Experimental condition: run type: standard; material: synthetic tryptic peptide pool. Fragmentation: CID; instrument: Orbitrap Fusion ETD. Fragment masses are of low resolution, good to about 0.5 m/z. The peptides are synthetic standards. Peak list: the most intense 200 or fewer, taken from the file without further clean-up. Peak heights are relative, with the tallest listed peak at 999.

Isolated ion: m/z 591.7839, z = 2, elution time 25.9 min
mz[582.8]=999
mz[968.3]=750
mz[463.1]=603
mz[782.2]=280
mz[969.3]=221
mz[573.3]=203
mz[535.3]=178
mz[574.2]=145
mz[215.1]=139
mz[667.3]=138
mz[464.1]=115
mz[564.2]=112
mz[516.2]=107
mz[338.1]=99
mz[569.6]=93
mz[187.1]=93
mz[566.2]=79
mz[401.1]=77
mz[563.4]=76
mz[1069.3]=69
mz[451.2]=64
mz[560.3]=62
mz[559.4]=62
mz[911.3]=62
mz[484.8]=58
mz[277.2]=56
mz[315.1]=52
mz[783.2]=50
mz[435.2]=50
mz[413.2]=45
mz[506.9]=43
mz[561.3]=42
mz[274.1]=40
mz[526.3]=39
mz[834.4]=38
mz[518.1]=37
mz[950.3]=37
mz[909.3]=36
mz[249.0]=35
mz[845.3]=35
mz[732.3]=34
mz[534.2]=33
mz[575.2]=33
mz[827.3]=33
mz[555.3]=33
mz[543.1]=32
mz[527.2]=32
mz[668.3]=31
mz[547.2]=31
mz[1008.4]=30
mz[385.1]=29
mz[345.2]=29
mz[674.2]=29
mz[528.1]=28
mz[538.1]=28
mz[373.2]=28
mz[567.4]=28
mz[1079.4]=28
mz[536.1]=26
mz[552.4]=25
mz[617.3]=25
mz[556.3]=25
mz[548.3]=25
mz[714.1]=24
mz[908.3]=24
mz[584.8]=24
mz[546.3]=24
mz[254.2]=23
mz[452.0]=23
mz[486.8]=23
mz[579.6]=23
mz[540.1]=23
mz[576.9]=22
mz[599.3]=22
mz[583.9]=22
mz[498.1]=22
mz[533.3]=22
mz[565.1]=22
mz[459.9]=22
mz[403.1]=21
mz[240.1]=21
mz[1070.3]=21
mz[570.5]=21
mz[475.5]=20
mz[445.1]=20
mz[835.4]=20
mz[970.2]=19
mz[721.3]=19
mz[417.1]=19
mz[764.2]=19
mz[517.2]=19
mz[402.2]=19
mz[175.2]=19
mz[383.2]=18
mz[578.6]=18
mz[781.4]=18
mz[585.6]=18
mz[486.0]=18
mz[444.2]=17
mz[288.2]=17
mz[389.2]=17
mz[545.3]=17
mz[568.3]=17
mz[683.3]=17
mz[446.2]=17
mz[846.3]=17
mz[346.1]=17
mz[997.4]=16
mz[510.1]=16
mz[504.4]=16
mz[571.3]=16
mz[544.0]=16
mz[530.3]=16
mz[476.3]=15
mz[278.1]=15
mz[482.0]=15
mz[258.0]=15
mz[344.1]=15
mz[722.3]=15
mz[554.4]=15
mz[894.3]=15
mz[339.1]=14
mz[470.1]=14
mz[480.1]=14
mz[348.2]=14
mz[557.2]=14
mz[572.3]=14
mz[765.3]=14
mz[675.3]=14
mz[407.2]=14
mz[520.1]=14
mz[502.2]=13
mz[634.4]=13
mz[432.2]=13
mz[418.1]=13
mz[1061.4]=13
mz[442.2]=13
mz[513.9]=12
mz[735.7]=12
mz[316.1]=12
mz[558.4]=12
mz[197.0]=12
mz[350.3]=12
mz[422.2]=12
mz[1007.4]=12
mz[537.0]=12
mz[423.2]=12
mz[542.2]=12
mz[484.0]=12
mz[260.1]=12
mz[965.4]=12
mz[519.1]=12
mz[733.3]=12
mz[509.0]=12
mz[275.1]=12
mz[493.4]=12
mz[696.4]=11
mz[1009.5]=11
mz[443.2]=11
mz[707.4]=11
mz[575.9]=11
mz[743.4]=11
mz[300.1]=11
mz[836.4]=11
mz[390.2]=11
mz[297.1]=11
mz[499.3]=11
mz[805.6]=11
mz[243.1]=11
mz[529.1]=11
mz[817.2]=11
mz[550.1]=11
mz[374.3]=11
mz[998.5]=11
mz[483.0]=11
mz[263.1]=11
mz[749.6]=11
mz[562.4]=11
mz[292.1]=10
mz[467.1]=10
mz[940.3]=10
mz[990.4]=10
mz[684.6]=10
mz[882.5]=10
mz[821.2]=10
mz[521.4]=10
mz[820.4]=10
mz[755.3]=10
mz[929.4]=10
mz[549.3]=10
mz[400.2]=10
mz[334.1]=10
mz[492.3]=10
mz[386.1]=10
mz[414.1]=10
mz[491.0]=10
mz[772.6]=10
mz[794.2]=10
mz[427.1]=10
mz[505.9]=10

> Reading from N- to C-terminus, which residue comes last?
Arginine, symbol R.

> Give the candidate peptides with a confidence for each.
LTGEDTDLYR 99%

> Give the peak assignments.
187.1 a2, 215.1 b2, 254.2 b3-H2O, 338.1 y2, 373.2 a4, 401.1 b4, 402.2 b4 isotope, 451.2 y3, 452.0 y3 isotope, 498.1 b5-H2O, 516.2 b5, 517.2 b5 isotope, 535.3 y9²⁺, 566.2 y4, 567.4 y4 isotope, 582.8 precursor-H2O²⁺, 599.3 b6-H2O, 617.3 b6, 667.3 y5, 668.3 y5 isotope, 714.1 b7-H2O, 732.3 b7, 733.3 b7 isotope, 782.2 y6, 783.2 y6 isotope, 827.3 b8-H2O, 845.3 b8, 846.3 b8 isotope, 911.3 y7, 950.3 y8-H2O, 968.3 y8, 969.3 y8 isotope, 1008.4 b9, 1009.5 b9 isotope, 1069.3 y9, 1070.3 y9 isotope

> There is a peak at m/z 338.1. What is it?
m/z 338.1, ion y2, the last 2 residues (YR), charge 1+.

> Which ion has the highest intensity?
m/z 582.8 = precursor-H2O²⁺; the whole peptide after loss of water.

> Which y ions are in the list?
y2, y3, y4, y5, y6, y7, y8 and y9.

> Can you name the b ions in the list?
b2, b4, b5, b6, b7, b8 and b9.